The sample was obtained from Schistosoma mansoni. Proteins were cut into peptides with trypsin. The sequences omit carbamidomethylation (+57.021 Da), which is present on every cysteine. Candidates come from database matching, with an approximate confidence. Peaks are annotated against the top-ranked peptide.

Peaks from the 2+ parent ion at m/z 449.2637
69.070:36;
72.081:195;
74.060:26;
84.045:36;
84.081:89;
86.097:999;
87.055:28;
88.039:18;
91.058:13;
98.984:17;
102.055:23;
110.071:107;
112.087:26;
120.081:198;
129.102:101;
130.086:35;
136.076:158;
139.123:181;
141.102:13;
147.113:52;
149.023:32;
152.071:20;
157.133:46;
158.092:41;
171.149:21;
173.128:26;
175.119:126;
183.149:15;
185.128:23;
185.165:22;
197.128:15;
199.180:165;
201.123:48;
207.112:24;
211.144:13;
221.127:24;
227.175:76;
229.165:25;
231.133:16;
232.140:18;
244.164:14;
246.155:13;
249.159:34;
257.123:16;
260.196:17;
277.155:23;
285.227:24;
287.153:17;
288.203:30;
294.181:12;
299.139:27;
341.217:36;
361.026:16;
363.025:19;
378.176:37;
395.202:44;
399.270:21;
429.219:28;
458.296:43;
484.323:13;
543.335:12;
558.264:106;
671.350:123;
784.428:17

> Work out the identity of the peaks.
- 175.119: y1
- 232.140: y2
- 395.202: y3
- 558.264: y4
- 671.350: y5
- 784.428: y6
- 227.175: b2
- 158.092: y1-NH3
- 378.176: y3-NH3
- 199.180: a2
- 249.159: IY-CO internal
- 277.155: IY internal
- 86.097: L/I immonium
- 112.087: R-NH3 immonium
- 136.076: Y immonium

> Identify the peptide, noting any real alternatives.
ILIYYGR
Confidence: secure

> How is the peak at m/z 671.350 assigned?
m/z 671.350 = y5; the last 5 residues (IYYGR), charge 1+.

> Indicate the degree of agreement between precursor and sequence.
theoretical_mz=449.2633; error=+1.0 ppm.

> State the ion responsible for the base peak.
Ion: L/I immonium. m/z: 86.097. Corresponds to the immonium ion of leucine or isoleucine.